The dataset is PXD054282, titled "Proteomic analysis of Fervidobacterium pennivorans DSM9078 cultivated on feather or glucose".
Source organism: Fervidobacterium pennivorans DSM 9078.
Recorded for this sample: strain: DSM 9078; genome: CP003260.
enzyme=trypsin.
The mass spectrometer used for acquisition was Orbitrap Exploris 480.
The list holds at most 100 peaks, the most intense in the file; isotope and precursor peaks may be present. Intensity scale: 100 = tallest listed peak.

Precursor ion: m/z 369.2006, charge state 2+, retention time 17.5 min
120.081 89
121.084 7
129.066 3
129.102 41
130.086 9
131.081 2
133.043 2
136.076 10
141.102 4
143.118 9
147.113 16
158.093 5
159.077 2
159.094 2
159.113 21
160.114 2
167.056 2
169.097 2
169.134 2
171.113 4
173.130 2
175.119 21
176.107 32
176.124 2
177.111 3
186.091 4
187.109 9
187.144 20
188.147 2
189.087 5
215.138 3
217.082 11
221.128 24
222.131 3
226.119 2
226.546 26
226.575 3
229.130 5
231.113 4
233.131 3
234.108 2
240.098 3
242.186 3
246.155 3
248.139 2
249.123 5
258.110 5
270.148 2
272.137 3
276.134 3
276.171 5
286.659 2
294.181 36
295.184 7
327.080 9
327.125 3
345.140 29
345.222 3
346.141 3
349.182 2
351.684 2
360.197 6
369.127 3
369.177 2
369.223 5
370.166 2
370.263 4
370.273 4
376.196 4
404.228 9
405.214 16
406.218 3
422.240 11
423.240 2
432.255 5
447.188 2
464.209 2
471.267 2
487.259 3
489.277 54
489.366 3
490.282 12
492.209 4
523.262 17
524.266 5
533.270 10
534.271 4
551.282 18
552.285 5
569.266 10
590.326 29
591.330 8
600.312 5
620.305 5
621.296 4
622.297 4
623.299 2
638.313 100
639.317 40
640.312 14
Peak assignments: y1 +R 175.119, y2 +A 246.155, y3 +V 345.222, y4 +S 432.255, y5 +G 489.277, y6 +T 590.326, b2 +FT 249.123, y1-NH3 158.093, y2-NH3 229.130, y5-H2O 471.267, y6-H2O^2 286.659, b2-H2O 231.113, a2 221.128, prec-H2O^2 360.197, F immonium 120.081, F immonium iso1 121.084, y1 iso1 176.124, a2 iso1 222.131, y5 iso1 490.282, y6 iso1 591.330
Best candidate: FTGSVAR 99%
Mods: none | Formula: C32H52N10O10 | Error: -0.2 ppm | Matched intensity: 29% | Protein match: Uncharacterized protein (Ferpe_1318, H9UD02) | Position in protein: 453-459 | Measured neutral mass: 736.387 Da | Order taken from the database: none